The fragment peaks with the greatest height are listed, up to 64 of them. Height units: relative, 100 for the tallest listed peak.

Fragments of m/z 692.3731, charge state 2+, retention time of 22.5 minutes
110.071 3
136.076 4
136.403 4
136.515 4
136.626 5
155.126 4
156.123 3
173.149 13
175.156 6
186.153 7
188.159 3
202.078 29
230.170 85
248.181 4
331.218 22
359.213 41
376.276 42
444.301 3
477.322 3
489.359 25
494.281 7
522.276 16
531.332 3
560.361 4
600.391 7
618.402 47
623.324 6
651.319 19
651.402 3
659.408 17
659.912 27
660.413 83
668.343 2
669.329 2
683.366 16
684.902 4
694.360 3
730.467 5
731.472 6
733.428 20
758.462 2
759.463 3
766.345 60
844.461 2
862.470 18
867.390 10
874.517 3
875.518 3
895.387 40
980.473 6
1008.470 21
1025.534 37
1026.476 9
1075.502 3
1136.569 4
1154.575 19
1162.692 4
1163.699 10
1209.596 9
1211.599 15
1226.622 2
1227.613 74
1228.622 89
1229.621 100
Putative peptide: [TMT6plex]-EYEDELK[TMT6plex]
Chance of being right: 0.99
Chemical formula: C56[13C]8H100N10[15N]2O21 | Monoisotopic mass: 1382.7335 Da | Cleavages seen: 6 of 6 | Observed mass: 1382.732 Da
Ion assignments: 376.276: y1 | 489.359: y2 | 618.402: y3 | 733.428: y4 | 862.470: y5 | 1025.534: y6 | 359.213: b1 | 522.276: b2 | 651.319: b3 | 766.345: b4 | 895.387: b5 | 1008.470: b6 | 600.391: y3-H2O | 844.461: y5-H2O | 331.218: a1 | 494.281: a2 | 623.324: a3 | 867.390: a5 | 980.473: a6 | 683.366: parent-H2O++ | 136.076: immonium Y | 230.170: cleaved tag

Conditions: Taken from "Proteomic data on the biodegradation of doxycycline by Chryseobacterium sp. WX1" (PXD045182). Species sampled: Chryseobacterium sp. P567. Sample details: strain: WX1; material: cells; time: 24 h; medium: doxycycline degradation medium. Cleavage enzyme: trypsin. Instrument used: Orbitrap Exploris 480. Fragmentation used: HCD.